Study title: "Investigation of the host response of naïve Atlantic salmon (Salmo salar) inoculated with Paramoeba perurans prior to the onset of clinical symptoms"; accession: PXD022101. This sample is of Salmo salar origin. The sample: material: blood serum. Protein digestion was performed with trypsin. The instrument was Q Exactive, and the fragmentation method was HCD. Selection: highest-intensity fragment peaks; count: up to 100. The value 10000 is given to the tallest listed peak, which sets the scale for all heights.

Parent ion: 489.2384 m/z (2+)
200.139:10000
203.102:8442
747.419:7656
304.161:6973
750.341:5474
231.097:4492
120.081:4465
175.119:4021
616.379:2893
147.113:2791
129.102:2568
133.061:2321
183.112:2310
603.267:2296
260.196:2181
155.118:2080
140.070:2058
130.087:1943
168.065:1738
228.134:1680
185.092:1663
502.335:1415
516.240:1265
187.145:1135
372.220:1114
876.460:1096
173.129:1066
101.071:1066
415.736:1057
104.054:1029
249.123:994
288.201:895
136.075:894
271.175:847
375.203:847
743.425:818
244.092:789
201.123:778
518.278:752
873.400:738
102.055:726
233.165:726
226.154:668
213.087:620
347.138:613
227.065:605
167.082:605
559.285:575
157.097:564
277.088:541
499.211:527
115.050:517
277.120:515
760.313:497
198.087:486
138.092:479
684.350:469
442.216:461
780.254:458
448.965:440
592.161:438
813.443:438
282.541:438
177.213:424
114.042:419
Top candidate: NLFSPDER
Reliability: 99%
Modifications: none; Chemical formula: C42H64N12O15; Cleavages seen: 6 of 7; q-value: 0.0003; Precursor neutral mass: 976.462 Da; Order not fixed by the main ion series: N1-L2
Ion assignments: 102.055 imm E; 120.081 imm F; 175.119 y1; 200.139 a2; 228.134 b2; 304.161 y2; 375.203 b3; 499.211 y4-NH3; 516.240 y4; 559.285 b5; 603.267 y5; 750.341 y6
Likely interfering peptide: TEMNTLLR, 2+, precursor 489.26. Ions: 231.097 b2; 288.201 y2; 502.335 y4; 616.379 y5; 747.419 y6; 876.460 y7